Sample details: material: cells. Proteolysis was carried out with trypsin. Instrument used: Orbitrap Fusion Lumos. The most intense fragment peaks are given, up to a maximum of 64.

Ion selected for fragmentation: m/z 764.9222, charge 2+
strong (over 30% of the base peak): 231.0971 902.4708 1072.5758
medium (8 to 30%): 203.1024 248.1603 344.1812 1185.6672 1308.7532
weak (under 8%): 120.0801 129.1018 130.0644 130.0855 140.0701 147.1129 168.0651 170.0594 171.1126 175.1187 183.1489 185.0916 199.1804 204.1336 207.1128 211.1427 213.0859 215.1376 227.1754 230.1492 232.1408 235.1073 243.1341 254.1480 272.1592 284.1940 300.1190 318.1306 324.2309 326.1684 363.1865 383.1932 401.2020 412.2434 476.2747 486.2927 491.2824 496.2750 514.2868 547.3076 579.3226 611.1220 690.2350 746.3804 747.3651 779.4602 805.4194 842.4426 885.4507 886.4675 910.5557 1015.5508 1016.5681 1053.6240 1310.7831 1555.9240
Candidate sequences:
* TELIGLPPEFSIGR: 0.99
Mods: none
Elemental formula: C70H113N17O21
Calculated mass: 1527.8297 Da
Measured neutral mass: 1527.830 Da
Residues whose order the peaks leave open: T1-E2, P8-E9, F10-I12
Labelled peaks:
* 120.0801 = Imm-F
* 171.1126 = int(IG)
* 175.1187 = y1+
* 183.1489 = int(LP-CO)
* 199.1804 = int(LI-CO)
* 203.1024 = a2+
* 207.1128 = int(FS-CO)
* 211.1427 = int(LP)
* 213.0859 = b2-H2O+
* 215.1376 = int(EL-CO)
* 227.1754 = int(LI)
* 231.0971 = b2+
* 232.1408 = y2+
* 235.1073 = int(FS)
* 243.1341 = int(EL)
* 284.1940 = int(LIG)
* 326.1684 = b3-H2O+
* 344.1812 = b3+
* 486.2927 = a5+
* 496.2750 = b5-H2O+
* 514.2868 = b5+
* 579.3226 = y5+
* 805.4194 = y7+
* 885.4507 = y8-NH3+
* 902.4708 = y8+
* 1015.5508 = y9+
* 1072.5758 = y10+
* 1185.6672 = y11+